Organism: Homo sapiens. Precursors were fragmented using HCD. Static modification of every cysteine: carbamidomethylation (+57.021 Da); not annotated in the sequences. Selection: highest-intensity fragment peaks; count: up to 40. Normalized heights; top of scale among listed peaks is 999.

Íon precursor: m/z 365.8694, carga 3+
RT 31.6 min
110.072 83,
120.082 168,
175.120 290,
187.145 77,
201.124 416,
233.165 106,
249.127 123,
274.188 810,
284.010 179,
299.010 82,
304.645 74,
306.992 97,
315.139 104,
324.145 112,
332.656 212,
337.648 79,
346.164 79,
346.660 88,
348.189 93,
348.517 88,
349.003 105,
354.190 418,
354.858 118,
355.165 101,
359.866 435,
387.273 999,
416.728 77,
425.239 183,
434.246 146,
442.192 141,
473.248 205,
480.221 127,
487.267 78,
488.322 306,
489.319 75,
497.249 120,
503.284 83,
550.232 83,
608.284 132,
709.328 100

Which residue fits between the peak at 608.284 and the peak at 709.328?
Observed difference: 101.044. Matching residue: threonine (T). Residue mass: 101.048.

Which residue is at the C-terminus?
Arginine [R].

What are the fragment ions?
175.120 = y1; 274.188 = y2; 387.273 = y3; 488.322 = y4; 434.246 = y7(2+); 480.221 = b4; 608.284 = b5; 304.645 = b5(2+); 709.328 = b6; 355.165 = b6(2+); 425.239 = y7-H2O(2+); 346.164 = b6-H2O(2+); 346.660 = b6-NH3(2+); 201.124 = a2; 359.866 = prec-H2O(3+); 110.072 = immonium H

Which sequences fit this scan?
DLHNQTLVR
Confidence: high, 99%

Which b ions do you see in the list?
b4, b5 and b6.